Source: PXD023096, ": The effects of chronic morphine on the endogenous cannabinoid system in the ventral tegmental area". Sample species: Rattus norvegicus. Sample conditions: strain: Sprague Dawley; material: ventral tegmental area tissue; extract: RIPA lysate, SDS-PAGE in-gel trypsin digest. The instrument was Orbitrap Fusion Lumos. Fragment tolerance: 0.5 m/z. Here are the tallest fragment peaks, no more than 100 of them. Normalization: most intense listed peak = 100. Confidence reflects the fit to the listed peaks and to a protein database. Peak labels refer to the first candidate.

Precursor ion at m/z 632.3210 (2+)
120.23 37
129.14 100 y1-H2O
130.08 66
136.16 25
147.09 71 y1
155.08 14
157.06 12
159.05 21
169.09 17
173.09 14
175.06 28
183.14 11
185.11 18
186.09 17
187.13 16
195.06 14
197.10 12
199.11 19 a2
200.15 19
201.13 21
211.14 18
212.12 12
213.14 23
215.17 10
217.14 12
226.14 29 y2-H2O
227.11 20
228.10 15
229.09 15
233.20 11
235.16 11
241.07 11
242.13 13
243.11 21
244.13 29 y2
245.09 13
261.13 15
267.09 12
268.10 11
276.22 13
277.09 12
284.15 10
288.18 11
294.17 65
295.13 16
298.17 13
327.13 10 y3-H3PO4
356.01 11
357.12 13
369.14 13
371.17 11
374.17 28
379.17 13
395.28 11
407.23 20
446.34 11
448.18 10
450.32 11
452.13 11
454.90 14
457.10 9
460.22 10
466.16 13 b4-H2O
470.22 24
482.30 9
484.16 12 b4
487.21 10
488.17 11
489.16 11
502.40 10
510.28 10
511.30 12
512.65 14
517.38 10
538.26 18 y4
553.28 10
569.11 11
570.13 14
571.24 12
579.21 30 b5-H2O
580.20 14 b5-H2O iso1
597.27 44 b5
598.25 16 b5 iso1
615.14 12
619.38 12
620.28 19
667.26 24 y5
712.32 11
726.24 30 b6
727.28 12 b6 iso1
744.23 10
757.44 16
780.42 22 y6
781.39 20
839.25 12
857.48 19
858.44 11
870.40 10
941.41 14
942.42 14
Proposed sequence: EPTRIELT[Phospho]PK (confidence 99%)
Mods: phosphorylation on T8
Formula: C52H91N14O20P
Calculated mass: 1262.6272 Da
Error: +0.2 ppm
Matched intensity: 28%
Order not shown by the fragments: E1-R4, L7-T8